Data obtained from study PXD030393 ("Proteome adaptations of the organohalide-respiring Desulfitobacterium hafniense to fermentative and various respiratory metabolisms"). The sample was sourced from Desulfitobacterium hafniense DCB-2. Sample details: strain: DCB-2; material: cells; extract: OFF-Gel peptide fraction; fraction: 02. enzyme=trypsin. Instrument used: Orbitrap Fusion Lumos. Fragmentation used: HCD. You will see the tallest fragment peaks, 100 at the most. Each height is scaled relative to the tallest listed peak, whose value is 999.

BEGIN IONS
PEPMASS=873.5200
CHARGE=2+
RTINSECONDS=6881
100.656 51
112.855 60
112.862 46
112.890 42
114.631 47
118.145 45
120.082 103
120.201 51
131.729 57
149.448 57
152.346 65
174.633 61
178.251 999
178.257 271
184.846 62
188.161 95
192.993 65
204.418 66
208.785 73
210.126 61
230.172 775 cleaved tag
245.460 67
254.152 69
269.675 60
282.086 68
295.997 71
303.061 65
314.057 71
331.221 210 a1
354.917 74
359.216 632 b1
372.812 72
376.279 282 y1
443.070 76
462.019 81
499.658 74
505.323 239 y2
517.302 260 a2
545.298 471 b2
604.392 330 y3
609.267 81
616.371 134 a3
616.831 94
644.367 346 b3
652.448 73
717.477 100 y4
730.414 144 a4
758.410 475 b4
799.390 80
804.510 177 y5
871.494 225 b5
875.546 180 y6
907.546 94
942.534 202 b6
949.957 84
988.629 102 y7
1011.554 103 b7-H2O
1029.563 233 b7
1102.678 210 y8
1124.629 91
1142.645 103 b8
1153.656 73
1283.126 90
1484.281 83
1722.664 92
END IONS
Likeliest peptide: [TMT6plex]-EWVNLASIVEK[TMT6plex]
Match confidence: 99%
Modified residues: a TMT 6/10/11-plex tag on the N-terminus and a TMT 6/10/11-plex tag on K11
Calculated monoisotopic mass: 1745.0129 Da
Error: +7.2 ppm
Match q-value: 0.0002
Species: Desulfitobacterium hafniense
Neutral mass: 1745.025 Da
Residues the ladder does not order: none